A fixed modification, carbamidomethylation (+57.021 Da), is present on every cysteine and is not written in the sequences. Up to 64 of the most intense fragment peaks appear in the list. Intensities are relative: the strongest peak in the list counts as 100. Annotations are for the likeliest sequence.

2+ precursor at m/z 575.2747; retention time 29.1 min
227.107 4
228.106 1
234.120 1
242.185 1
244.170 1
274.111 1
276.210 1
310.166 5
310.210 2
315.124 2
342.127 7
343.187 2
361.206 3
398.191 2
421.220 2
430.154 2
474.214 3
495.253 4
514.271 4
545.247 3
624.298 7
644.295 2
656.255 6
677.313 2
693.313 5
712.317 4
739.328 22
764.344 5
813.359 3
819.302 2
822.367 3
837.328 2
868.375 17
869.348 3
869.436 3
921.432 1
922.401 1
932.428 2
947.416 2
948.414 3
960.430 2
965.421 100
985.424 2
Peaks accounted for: 474.214 = y8-18(2+) | 495.253 = y4 | 624.298 = y5 | 656.255 = internal PEDEGQ | 712.317 = b7 | 739.328 = y6 | 822.367 = b8-18 | 868.375 = y7 | 947.416 = y8-18 | 965.421 = y8 | 985.424 = b9-18
Call: ALPEDEGQYK (prob. 0.99)
Molecular formula: C50H76N12O19
Precursor error: -0.1 ppm
Cleavages seen: 6 of 9
Observed mass: 1148.535 Da
Order not shown by the fragments: A1-L2, Q8-K10

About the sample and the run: Derived from Oncorhynchus mykiss. The sample: material: posterior intestinal mucosa; treatment: mock exposure (sterile tryptic soya broth); time: 3 days post exposure; extract: FASP tryptic digest. Protein cleavage by trypsin. The experiment used TripleTOF 5600 as its mass spectrometer.